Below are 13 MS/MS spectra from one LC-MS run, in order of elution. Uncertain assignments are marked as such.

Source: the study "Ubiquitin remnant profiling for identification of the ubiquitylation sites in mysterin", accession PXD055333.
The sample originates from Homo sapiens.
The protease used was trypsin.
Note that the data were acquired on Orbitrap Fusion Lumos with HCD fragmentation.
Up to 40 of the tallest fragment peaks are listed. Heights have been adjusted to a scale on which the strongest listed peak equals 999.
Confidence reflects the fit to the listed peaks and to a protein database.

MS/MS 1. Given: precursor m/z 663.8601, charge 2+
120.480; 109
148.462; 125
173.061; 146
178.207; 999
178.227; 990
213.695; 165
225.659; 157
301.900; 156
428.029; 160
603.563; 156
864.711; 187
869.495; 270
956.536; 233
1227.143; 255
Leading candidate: IQESPGK(+114.04)VAAGR
Confidence in the match: 0.60
Competing matches: another sequence or form, 0.40
Identified fragments:
120.480; 109 (?)
148.462; 125 (?)
173.061; 146 (?)
178.207; 999 (?)
178.227; 990 (?)
213.695; 165 (?)
225.659; 157 (?)
301.900; 156 (?)
428.029; 160 (?)
603.563; 156 (?)
864.711; 187 (?)
869.495; 270 (y8)
956.536; 233 (y9)
1227.143; 255 (?)

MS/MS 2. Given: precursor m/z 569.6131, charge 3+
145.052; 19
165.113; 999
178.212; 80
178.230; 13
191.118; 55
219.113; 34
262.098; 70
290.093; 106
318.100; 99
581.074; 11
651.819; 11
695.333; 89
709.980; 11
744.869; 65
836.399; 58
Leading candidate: AFVSK(+114.04)SHPEFSSNR
Confidence in the match: 0.90
Identified fragments:
145.052; 19 (?)
165.113; 999 (?)
178.212; 80 (?)
178.230; 13 (?)
191.118; 55 (a2)
219.113; 34 (b2)
262.098; 70 (?)
290.093; 106 (?)
318.100; 99 (?)
581.074; 11 (?)
651.819; 11 (y10^2+)
695.333; 89 (y11^2+)
709.980; 11 (?)
744.869; 65 (y12^2+)
836.399; 58 (y7)

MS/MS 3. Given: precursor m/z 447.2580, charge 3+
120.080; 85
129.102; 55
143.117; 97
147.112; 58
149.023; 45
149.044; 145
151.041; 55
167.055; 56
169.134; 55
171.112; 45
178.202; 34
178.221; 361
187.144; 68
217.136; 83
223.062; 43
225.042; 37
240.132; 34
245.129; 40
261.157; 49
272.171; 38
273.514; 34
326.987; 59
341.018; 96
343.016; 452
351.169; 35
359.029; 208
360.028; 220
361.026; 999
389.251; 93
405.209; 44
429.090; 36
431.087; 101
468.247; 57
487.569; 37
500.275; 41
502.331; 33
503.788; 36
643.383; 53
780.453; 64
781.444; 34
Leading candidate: (-17.03)-QKEVEQLIK(+114.04)K
Confidence in the match: 0.80
Competing matches: (-17.03)-QKEVEQLIKK(+114.04), 0.10
Too few site-determining ions to place the modification firmly.
Identified fragments, assuming the first:
120.080; 85 (?)
129.102; 55 (y1-H2O)
143.117; 97 (?)
147.112; 58 (y1)
149.023; 45 (?)
149.044; 145 (?)
151.041; 55 (?)
167.055; 56 (?)
169.134; 55 (?)
171.112; 45 (?)
178.202; 34 (?)
178.221; 361 (?)
187.144; 68 (?)
217.136; 83 (?)
223.062; 43 (?)
225.042; 37 (?)
240.132; 34 (b2)
245.129; 40 (?)
261.157; 49 (?)
272.171; 38 (?)
273.514; 34 (?)
326.987; 59 (?)
341.018; 96 (?)
343.016; 452 (?)
351.169; 35 (b3-H2O)
359.029; 208 (?)
360.028; 220 (?)
361.026; 999 (?)
389.251; 93 (y2)
405.209; 44 (?)
429.090; 36 (?)
431.087; 101 (?)
468.247; 57 (b4)
487.569; 37 (?)
500.275; 41 (?)
502.331; 33 (y3)
503.788; 36 (?)
643.383; 53 (?)
780.453; 64 (?)
781.444; 34 (?)

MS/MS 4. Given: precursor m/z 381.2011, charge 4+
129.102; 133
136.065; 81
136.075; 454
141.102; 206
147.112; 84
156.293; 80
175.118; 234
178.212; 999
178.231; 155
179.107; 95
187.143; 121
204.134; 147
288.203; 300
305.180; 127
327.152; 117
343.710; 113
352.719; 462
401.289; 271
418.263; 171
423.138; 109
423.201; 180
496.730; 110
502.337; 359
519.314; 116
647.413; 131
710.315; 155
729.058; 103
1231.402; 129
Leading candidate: AK(+114.04)HSGDYFTLLR
Confidence in the match: 0.90
Identified fragments:
129.102; 133 (?)
136.065; 81 (?)
136.075; 454 (immonium Y)
141.102; 206 (?)
147.112; 84 (?)
156.293; 80 (?)
175.118; 234 (y1)
178.212; 999 (?)
178.231; 155 (?)
179.107; 95 (?)
187.143; 121 (?)
204.134; 147 (?)
288.203; 300 (y2)
305.180; 127 (?)
327.152; 117 (?)
343.710; 113 (?)
352.719; 462 (?)
401.289; 271 (y3)
418.263; 171 (?)
423.138; 109 (?)
423.201; 180 (?)
496.730; 110 (?)
502.337; 359 (y4)
519.314; 116 (?)
647.413; 131 (?)
710.315; 155 (b6)
729.058; 103 (?)
1231.402; 129 (?)

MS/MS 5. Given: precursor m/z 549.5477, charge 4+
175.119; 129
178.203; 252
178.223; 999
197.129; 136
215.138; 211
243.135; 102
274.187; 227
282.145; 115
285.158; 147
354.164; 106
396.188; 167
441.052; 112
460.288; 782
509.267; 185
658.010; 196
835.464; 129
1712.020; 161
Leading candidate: ELGNIIQK(+114.04)HAQANGFSVVR
Confidence in the match: 0.60
Competing matches: another sequence or form, 0.40
Identified fragments:
175.119; 129 (y1)
178.203; 252 (?)
178.223; 999 (?)
197.129; 136 (?)
215.138; 211 (a2)
243.135; 102 (b2)
274.187; 227 (y2)
282.145; 115 (b3-H2O)
285.158; 147 (internal LGN)
354.164; 106 (?)
396.188; 167 (b4-H2O)
441.052; 112 (?)
460.288; 782 (y4)
509.267; 185 (b5-H2O)
658.010; 196 (?)
835.464; 129 (?)
1712.020; 161 (?)

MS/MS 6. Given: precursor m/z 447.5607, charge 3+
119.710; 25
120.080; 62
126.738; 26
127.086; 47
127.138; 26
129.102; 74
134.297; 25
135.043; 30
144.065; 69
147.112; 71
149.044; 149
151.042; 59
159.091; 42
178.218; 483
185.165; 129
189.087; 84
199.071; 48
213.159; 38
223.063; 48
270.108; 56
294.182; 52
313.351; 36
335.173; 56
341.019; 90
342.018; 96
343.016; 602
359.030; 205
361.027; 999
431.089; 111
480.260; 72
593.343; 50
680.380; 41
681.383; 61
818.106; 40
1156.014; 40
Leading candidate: DTAMSK(+114.04)LWFK
Confidence in the match: 0.90
Identified fragments:
119.710; 25 (?)
120.080; 62 (immonium F)
126.738; 26 (?)
127.086; 47 (?)
127.138; 26 (?)
129.102; 74 (y1-H2O)
134.297; 25 (?)
135.043; 30 (?)
144.065; 69 (?)
147.112; 71 (y1)
149.044; 149 (?)
151.042; 59 (?)
159.091; 42 (immonium W)
178.218; 483 (?)
185.165; 129 (?)
189.087; 84 (a2)
199.071; 48 (b2-H2O)
213.159; 38 (?)
223.063; 48 (?)
270.108; 56 (b3-H2O)
294.182; 52 (y2)
313.351; 36 (?)
335.173; 56 (?)
341.019; 90 (?)
342.018; 96 (?)
343.016; 602 (?)
359.030; 205 (?)
361.027; 999 (?)
431.089; 111 (?)
480.260; 72 (y3)
593.343; 50 (y4)
680.380; 41 (?)
681.383; 61 (?)
818.106; 40 (?)
1156.014; 40 (?)

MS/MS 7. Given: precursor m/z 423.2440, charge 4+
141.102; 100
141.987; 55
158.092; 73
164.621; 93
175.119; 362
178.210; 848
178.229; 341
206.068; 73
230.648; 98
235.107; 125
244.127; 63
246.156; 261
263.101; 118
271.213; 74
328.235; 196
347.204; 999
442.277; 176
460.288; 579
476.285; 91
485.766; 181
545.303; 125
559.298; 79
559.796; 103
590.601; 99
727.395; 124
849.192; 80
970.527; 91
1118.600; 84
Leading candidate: K(+114.04)IEEIKDFLLTAR
Confidence in the match: 0.65
Competing matches: KIEEIK(+114.04)DFLLTAR, 0.35
Too few site-determining ions to place the modification firmly.
Identified fragments, assuming the first:
141.102; 100 (?)
141.987; 55 (?)
158.092; 73 (y1-NH3)
164.621; 93 (?)
175.119; 362 (y1)
178.210; 848 (?)
178.229; 341 (?)
206.068; 73 (?)
230.648; 98 (y4^2+)
235.107; 125 (internal DF-CO)
244.127; 63 (internal KD)
246.156; 261 (y2)
263.101; 118 (internal DF)
271.213; 74 (?)
328.235; 196 (a2)
347.204; 999 (y3)
442.277; 176 (y4-H2O)
460.288; 579 (y4)
476.285; 91 (?)
485.766; 181 (b7^2+)
545.303; 125 (?)
559.298; 79 (b8^2+)
559.796; 103 (b8^2+ 13C)
590.601; 99 (?)
727.395; 124 (b5)
849.192; 80 (?)
970.527; 91 (b7)
1118.600; 84 (?)

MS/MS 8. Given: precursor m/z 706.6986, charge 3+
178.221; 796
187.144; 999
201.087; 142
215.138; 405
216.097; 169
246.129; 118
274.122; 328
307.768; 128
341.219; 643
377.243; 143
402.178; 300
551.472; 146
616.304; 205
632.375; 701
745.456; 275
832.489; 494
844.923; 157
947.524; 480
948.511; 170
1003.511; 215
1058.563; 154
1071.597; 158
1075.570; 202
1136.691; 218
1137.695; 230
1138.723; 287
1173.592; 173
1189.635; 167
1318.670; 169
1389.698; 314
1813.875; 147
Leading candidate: TLSQWIAENQDSLGSK(+114.04)VK
Confidence in the match: 0.98
Identified fragments:
178.221; 796 (?)
187.144; 999 (a2)
201.087; 142 (internal AE)
215.138; 405 (b2)
216.097; 169 (internal SQ)
246.129; 118 (?)
274.122; 328 (?)
307.768; 128 (?)
341.219; 643 (?)
377.243; 143 (?)
402.178; 300 (internal SQW)
551.472; 146 (?)
616.304; 205 (b5)
632.375; 701 (y5)
745.456; 275 (y6)
832.489; 494 (y7)
844.923; 157 (y14^2+)
947.524; 480 (y8)
948.511; 170 (?)
1003.511; 215 (?)
1058.563; 154 (y9-NH3)
1071.597; 158 (?)
1075.570; 202 (y9)
1136.691; 218 (?)
1137.695; 230 (?)
1138.723; 287 (?)
1173.592; 173 (?)
1189.635; 167 (y10)
1318.670; 169 (y11)
1389.698; 314 (y12)
1813.875; 147 (?)

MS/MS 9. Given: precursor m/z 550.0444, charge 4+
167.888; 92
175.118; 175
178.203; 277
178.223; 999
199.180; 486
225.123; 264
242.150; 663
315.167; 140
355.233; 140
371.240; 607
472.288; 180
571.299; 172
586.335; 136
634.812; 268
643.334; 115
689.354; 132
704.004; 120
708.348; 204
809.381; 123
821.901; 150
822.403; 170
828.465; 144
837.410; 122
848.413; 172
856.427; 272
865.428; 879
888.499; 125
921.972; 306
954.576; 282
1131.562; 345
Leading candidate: LQLLSNLFHGMDK(+114.04)NTPVR
Confidence in the match: 0.99
Identified fragments:
167.888; 92 (?)
175.118; 175 (y1)
178.203; 277 (?)
178.223; 999 (?)
199.180; 486 (?)
225.123; 264 (b2-NH3)
242.150; 663 (b2)
315.167; 140 (y7^3+)
355.233; 140 (b3)
371.240; 607 (y3)
472.288; 180 (y4)
571.299; 172 (?)
586.335; 136 (y5)
634.812; 268 (y10^2+)
643.334; 115 (?)
689.354; 132 (?)
704.004; 120 (?)
708.348; 204 (y11^2+)
809.381; 123 (?)
821.901; 150 (y13^2+)
822.403; 170 (y13^2+ 13C)
828.465; 144 (y6)
837.410; 122 (?)
848.413; 172 (?)
856.427; 272 (y14-H2O^2+)
865.428; 879 (y14^2+)
888.499; 125 (?)
921.972; 306 (y15^2+)
954.576; 282 (?)
1131.562; 345 (y9)

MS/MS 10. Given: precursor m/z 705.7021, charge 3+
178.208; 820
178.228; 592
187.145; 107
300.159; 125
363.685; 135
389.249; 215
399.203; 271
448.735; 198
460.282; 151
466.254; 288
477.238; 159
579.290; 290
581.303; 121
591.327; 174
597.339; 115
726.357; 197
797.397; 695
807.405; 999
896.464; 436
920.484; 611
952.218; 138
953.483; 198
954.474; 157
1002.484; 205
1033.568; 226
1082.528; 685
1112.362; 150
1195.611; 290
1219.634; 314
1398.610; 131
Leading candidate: HLAEQFAVGEIITDMAK(+114.04)K
Confidence in the match: 0.98
Identified fragments:
178.208; 820 (?)
178.228; 592 (?)
187.145; 107 (?)
300.159; 125 (?)
363.685; 135 (b6^2+)
389.249; 215 (y2)
399.203; 271 (b7^2+)
448.735; 198 (b8^2+)
460.282; 151 (y3)
466.254; 288 (?)
477.238; 159 (b9^2+)
579.290; 290 (b5)
581.303; 121 (?)
591.327; 174 (y4)
597.339; 115 (?)
726.357; 197 (b6)
797.397; 695 (b7)
807.405; 999 (y6)
896.464; 436 (b8)
920.484; 611 (y7)
952.218; 138 (?)
953.483; 198 (b9)
954.474; 157 (?)
1002.484; 205 (?)
1033.568; 226 (y8)
1082.528; 685 (b10)
1112.362; 150 (?)
1195.611; 290 (b11)
1219.634; 314 (y10)
1398.610; 131 (?)

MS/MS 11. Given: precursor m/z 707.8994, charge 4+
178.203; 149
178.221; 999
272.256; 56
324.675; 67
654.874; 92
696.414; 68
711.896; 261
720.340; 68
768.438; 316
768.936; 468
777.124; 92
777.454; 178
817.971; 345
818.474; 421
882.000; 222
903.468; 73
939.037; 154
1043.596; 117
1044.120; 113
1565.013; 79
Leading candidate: GDTNIK(+114.04)PILQVINIRPITTGNSPPR
Confidence in the match: 0.90
Identified fragments:
178.203; 149 (?)
178.221; 999 (?)
272.256; 56 (?)
324.675; 67 (?)
654.874; 92 (y12^2+)
696.414; 68 (?)
711.896; 261 (y13^2+)
720.340; 68 (?)
768.438; 316 (y14^2+)
768.936; 468 (y14^2+ 13C)
777.124; 92 (?)
777.454; 178 (?)
817.971; 345 (y15^2+)
818.474; 421 (y15^2+ 13C)
882.000; 222 (y16^2+)
903.468; 73 (?)
939.037; 154 (?)
1043.596; 117 (?)
1044.120; 113 (?)
1565.013; 79 (?)

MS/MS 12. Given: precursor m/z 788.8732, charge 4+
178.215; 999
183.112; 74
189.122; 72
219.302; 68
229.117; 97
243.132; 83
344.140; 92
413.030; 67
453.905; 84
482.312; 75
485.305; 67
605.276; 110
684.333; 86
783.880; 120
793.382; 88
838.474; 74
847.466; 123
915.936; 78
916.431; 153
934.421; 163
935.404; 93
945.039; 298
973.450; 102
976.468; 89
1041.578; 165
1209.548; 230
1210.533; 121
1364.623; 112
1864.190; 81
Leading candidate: IDDFKAEDFQIEGYNPHPTIK(+114.04)MEMAV
Confidence in the match: 0.90
Identified fragments:
178.215; 999 (?)
183.112; 74 (?)
189.122; 72 (y2)
219.302; 68 (?)
229.117; 97 (b2)
243.132; 83 (?)
344.140; 92 (b3)
413.030; 67 (?)
453.905; 84 (?)
482.312; 75 (?)
485.305; 67 (?)
605.276; 110 (b10^2+)
684.333; 86 (y11^2+)
783.880; 120 (?)
793.382; 88 (?)
838.474; 74 (?)
847.466; 123 (?)
915.936; 78 (y15^2+)
916.431; 153 (y15^2+ 13C)
934.421; 163 (b8)
935.404; 93 (?)
945.039; 298 (?)
973.450; 102 (?)
976.468; 89 (?)
1041.578; 165 (?)
1209.548; 230 (b10)
1210.533; 121 (?)
1364.623; 112 (?)
1864.190; 81 (?)

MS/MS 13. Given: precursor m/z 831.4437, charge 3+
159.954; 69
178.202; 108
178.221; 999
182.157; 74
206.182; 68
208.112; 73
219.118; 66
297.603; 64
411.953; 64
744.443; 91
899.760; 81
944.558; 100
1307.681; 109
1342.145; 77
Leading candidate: VM(+15.99)EELPLMLLSEFSLVDK(+114.04)LR
Confidence in the match: 0.30
Competing matches: VMEELPLM(+15.99)LLSEFSLVDK(+114.04)LR, 0.30; another sequence or form, 0.40
Too few site-determining ions to place the modification firmly.
Identified fragments, assuming the first:
159.954; 69 (?)
178.202; 108 (?)
178.221; 999 (?)
182.157; 74 (?)
206.182; 68 (?)
208.112; 73 (?)
219.118; 66 (a2)
297.603; 64 (?)
411.953; 64 (?)
744.443; 91 (y5)
899.760; 81 (?)
944.558; 100 (y7)
1307.681; 109 (y10)
1342.145; 77 (?)